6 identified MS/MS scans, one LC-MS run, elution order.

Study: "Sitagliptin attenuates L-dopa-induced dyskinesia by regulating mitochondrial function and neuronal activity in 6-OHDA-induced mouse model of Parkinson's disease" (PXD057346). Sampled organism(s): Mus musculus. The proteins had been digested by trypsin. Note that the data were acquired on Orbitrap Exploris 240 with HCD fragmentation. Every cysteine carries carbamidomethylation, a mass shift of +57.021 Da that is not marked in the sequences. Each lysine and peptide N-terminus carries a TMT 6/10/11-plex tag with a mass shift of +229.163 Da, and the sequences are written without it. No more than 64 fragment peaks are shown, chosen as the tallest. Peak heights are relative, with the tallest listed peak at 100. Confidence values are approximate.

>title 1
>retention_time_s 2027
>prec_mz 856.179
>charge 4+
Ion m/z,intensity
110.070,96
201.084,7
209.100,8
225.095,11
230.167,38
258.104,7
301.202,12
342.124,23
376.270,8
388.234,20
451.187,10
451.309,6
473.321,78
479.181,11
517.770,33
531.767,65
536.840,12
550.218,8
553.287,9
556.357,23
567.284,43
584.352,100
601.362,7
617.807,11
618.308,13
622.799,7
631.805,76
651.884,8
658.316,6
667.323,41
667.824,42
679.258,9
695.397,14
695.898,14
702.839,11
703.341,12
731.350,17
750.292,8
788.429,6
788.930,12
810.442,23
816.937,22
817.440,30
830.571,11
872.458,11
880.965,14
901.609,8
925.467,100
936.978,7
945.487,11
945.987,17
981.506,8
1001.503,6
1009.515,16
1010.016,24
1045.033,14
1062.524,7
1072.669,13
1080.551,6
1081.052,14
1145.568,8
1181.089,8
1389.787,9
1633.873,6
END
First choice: ASPVPEDHAEAAGAEQGGESTEGNAKPK [99%]
Elemental formula: C136[13C]12H236N37[15N]3O52
Bond coverage: 23 of 27
Taxon: Mus musculus
Stretches of unproven order: P3-V4, P5-E6, G18-E19, G23-N24
Fragment assignments: immonium H = 110.070, int. AE = 201.084, int. HA = 209.100, intact tag = 230.167, int. EQ = 258.104, b1 = 301.202, int. PED = 342.124, y1 = 376.270, b2 = 388.234, y4++ = 451.309, y2 = 473.321, int. PEDH = 479.181, b8++ = 531.767, y6++ = 536.840, int. PEDHA = 550.218, a4 = 556.357, b9++ = 567.284, b4 = 584.352, y7++ = 601.362, b10-H2O++ = 622.799, b10++ = 631.805, y8++ = 651.884, b11-H2O++ = 658.316, b11++ = 667.323, b11++ M+1 = 667.824, int. PEDHAE = 679.258, y9++ = 695.397, y9++ M+1 = 695.898, b12++ = 702.839, b12++ M+1 = 703.341, b13++ = 731.350, y11++ = 788.429, y11++ M+1 = 788.930, b6 = 810.442, y12++ = 816.937, y12++ M+1 = 817.440, y3 = 830.571, y13-NH3++ = 872.458, y13++ = 880.965, y4 = 901.609, b7 = 925.467, y14-NH3++ = 936.978, y14++ = 945.487, y14++ M+1 = 945.987, y16++ = 1009.515, y16++ M+1 = 1010.016, y17++ = 1045.033, b8 = 1062.524, y6 = 1072.669, y18++ = 1080.551, y18++ M+1 = 1081.052, y9 = 1389.787

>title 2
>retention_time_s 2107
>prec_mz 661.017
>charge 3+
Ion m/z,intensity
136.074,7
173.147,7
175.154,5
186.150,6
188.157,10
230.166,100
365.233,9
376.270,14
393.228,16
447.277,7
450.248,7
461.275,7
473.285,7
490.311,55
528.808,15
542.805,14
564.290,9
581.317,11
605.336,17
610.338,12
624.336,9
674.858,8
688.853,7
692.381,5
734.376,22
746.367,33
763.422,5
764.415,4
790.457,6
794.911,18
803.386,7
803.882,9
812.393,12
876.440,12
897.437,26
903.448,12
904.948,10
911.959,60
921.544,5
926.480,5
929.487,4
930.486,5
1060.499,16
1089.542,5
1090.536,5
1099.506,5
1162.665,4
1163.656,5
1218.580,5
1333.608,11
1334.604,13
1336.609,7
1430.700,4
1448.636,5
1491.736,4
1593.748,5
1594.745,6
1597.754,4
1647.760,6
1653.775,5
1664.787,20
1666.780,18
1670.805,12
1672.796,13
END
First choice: YGNKYYEDNK [99%]
Elemental formula: C82[13C]12H140N17[15N]3O26
Bond coverage: 9 of 9
Taxon: Mus musculus
Stretches of unproven order: none
Fragment assignments: immonium Y = 136.074, intact tag = 230.166, a1 = 365.233, y1 = 376.270, b1 = 393.228, b2 = 450.248, b4++ = 461.275, y2-NH3 = 473.285, y2 = 490.311, b5++ = 542.805, b3 = 564.290, y3 = 605.336, b6++ = 624.336, b7++ = 688.853, int. GNKY = 692.381, y4 = 734.376, b8++ = 746.367, y9++ = 794.911, b9++ = 803.386, b9++ M+1 = 803.882, y5 = 897.437, b4 = 921.544, y6 = 1060.499, b8 = 1491.736

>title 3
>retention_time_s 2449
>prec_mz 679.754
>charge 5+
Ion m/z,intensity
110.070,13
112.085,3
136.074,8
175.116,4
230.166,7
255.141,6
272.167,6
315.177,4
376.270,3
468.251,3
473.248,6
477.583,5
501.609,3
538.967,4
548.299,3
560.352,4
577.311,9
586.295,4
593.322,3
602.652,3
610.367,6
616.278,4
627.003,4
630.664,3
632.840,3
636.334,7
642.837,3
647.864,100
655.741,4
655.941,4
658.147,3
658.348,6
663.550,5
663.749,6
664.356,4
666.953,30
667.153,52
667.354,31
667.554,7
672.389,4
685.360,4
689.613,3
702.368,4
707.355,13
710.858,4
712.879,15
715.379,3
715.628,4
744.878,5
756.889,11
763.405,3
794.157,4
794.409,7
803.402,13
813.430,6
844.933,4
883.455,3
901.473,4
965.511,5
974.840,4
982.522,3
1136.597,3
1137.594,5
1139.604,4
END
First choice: GADRSTSQRIEVLYTPTAM(+15.99)IRPEPAHPR [90%]
Elemental formula: C143[13C]4H241N44[15N]O45S
Bond coverage: 11 of 27
Taxon: Mus musculus
Stretches of unproven order: G1-D3, S5-E11, V12-L13, P16-T17, A18-R21, P22-E23, P24-H26
Fragment assignments: immonium H = 110.070, immonium R-NH3 = 112.085, immonium Y = 136.074, y1 = 175.116, intact tag = 230.166, y2-NH3 = 255.141, y2 = 272.167, b4++ = 315.177, b3 = 473.248, b11+++ = 477.583, b13+++ = 548.299, y5 = 577.311, b9-NH3++ = 586.295, b14+++ = 602.652, b15+++ = 636.334, b10-NH3++ = 642.837, prec-CH4SO^5 = 666.953, prec-CH4SO^5 M+1 = 667.153, prec-CH4SO^5 M+2 = 667.354, prec-CH4SO^5 M+3 = 667.554, b17+++ = 702.368, b11-NH3++ = 707.355, y13-CH4SO++ = 712.879, y13++ = 744.878, b12-NH3++ = 756.889, y7 = 803.402, b13-NH3++ = 813.430, y25+++ = 974.840

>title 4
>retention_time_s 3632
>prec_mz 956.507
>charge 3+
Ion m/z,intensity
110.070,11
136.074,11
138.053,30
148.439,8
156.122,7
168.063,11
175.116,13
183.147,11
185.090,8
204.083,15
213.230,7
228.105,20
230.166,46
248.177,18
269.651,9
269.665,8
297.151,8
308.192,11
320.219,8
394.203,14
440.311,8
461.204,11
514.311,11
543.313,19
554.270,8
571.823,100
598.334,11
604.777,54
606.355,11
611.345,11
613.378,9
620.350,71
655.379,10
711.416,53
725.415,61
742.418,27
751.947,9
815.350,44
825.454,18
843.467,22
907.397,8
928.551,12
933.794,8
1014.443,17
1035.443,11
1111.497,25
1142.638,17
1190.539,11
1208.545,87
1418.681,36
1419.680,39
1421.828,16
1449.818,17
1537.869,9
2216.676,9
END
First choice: GPKGEGTGPPLPLPPAQPGAEGGGDR [90%]
Elemental formula: C120[13C]8H205N33[15N]2O39
Bond coverage: 10 of 25
Taxon: Mus musculus
Stretches of unproven order: G1-T7, P10-L11, P12-L13, A16-Q17, P18-E21, G22-D25
Fragment assignments: y1 = 175.116, intact tag = 230.166, int. PAQ = 297.151, int. PPL = 308.192, int. PPAQ = 394.203, y5 = 461.204, b7++ = 543.313, b8++ = 571.823, y13++ = 604.777, b9-H2O++ = 611.345, b9++ = 620.350, b11++ = 725.415, y9 = 815.350, y11 = 1014.443, y12 = 1111.497, b8 = 1142.638, y13-H2O = 1190.539, y13 = 1208.545, y15 = 1418.681, y15 M+1 = 1419.680, a11 = 1421.828, b11 = 1449.818

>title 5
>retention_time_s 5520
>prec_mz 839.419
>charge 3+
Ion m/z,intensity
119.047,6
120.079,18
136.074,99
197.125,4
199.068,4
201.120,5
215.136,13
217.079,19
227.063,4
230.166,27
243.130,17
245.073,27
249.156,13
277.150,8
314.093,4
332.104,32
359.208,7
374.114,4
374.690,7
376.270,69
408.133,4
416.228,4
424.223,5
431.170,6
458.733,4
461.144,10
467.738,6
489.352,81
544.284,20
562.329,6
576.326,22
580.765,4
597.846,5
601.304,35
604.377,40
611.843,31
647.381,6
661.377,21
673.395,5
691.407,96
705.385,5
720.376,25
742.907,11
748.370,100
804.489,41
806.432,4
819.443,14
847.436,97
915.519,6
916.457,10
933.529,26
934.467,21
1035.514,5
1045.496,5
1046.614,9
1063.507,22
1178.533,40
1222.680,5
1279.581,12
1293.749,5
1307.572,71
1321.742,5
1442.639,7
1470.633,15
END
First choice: EGQGFVSEDEYLEISDIK [99%]
Elemental formula: C106[13C]8H176N22[15N]2O39
Bond coverage: 17 of 17
Taxon: Mus musculus
Stretches of unproven order: none
Fragment assignments: immonium F = 120.079, immonium Y = 136.074, int. SE-H2O = 199.068, int. IS = 201.120, int. LE-CO = 215.136, int. SE = 217.079, int. ED-H2O = 227.063, intact tag = 230.166, int. LE = 243.130, int. ED = 245.073, int. YL-CO = 249.156, int. YL = 277.150, int. SED-H2O = 314.093, int. SED = 332.104, b1 = 359.208, int. EDE = 374.114, y1 = 376.270, int. DEY = 408.133, b2 = 416.228, int. VSED = 431.170, int. SEDE = 461.144, y2 = 489.352, b3 = 544.284, b4 = 601.304, y3 = 604.377, y4-H2O = 673.395, y4 = 691.407, a5 = 720.376, b5 = 748.370, y5 = 804.489, a6 = 819.443, b6 = 847.436, y6-H2O = 915.519, b7-H2O = 916.457, y6 = 933.529, b7 = 934.467, a8 = 1035.514, b8-H2O = 1045.496, y7 = 1046.614, b8 = 1063.507, b9 = 1178.533, a10 = 1279.581, b10 = 1307.572, a11 = 1442.639, b11 = 1470.633

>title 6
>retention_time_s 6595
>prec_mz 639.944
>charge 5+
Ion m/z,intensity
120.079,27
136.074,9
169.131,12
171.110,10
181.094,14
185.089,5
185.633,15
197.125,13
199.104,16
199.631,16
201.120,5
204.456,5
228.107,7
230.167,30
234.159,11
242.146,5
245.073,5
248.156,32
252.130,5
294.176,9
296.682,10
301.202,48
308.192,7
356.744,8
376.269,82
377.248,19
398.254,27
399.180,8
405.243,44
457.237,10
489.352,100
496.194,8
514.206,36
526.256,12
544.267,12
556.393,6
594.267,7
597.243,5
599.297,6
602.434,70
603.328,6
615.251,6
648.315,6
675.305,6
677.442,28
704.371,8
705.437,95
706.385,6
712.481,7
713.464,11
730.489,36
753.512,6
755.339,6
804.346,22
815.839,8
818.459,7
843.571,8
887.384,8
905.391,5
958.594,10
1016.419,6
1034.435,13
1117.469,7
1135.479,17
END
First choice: APPPLPPVYSMETETPTAEDIQLLK [90%]
Elemental formula: C140[13C]8H237N29[15N]2O44S
Bond coverage: 9 of 24
Taxon: Mus musculus
Stretches of unproven order: P3-L5, P6-E19
Fragment assignments: immonium Y = 136.074, int. PV-CO = 169.131, int. TP-CO = 171.110, int. TP-H2O = 181.094, int. PV = 197.125, int. TP = 199.104, intact tag = 230.167, int. IQ = 242.146, int. ED = 245.073, int. PPV = 294.176, b1 = 301.202, int. PPL = 308.192, y1 = 376.269, b2 = 398.254, int. PTAE = 399.180, int. PPPL = 405.243, int. PPVY = 457.237, y2 = 489.352, int. PTAED = 514.206, int. PPVYS = 544.267, y3 = 602.434, int. PPVYSM = 675.305, a5 = 677.442, b5 = 705.437, y4-H2O = 712.481, y4-NH3 = 713.464, y4 = 730.489, y5 = 843.571, y6 = 958.594